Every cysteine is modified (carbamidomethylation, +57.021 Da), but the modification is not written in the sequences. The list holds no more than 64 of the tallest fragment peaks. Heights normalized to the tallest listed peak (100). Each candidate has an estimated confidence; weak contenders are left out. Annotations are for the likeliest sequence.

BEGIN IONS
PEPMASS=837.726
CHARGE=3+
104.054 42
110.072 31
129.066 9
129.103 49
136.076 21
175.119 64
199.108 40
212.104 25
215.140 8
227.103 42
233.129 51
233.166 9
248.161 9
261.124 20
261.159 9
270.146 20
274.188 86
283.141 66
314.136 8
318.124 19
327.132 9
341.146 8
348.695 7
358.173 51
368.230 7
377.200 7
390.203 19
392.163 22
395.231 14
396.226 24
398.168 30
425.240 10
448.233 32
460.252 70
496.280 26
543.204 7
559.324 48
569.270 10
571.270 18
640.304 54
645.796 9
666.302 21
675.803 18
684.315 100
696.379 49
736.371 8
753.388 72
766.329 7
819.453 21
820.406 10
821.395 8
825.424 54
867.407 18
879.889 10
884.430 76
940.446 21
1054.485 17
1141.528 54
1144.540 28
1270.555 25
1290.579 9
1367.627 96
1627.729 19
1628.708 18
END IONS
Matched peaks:
y1 +R	175.119
y2 +V	274.188
y4 +GE	460.252
y5 +V	559.324
y6 +H	696.379
y6^2+	348.695
y7 +E	825.424
y8 +D	940.446
y9 +N	1054.485
y10 +S	1141.528
y10^2+	571.270
y11 +E	1270.555
y12 +P	1367.627
y12^2+	684.315
y14 +PY	1627.729
y15^2+ +M	879.889
b3 +KND	358.173
b5 +PN	569.270
b6 +A	640.304
b7 +I	753.388
b7^2+	377.200
b8 +M	884.430
b10 +PY	1144.540
y12-NH3^2+	675.803
b3-NH3	341.146
b7-NH3	736.371
b8-NH3	867.407
int PE-CO	199.108
int PN	212.104
int PE	227.103
int PY-CO	233.129
int PY	261.124
int PNA	283.141
int PES	314.136
int NDP	327.132
int MPY	392.163
int PNAI	396.226
int DPNA	398.168
int PESND	543.204
imm. M	104.054
imm. H	110.072
imm. Y	136.076
Call: KNDPNAIMPYPESNDEHVGEVR
Certainty: confident, 99%
Modified residues: none; Cleavages seen: 16 of 21; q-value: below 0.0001; Protein: N amino acid transport system protein (mtr, P38680); Organism: Neurospora crassa; Neutral mass: 2510.156 Da; Order not shown by the fragments: K1-D3, P4-N5, P9-Y10, G19-E20

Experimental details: The sample material stems from Neurospora crassa. Sample conditions: strain: FGSC 2489; genotype: wild type; medium: Vogel's salts, pre-grown on 2% sucrose; treatment: cellobiose; dose: 0.5%; time: 2 minute. Proteolysis was carried out with trypsin. The peptides were measured on Q Exactive.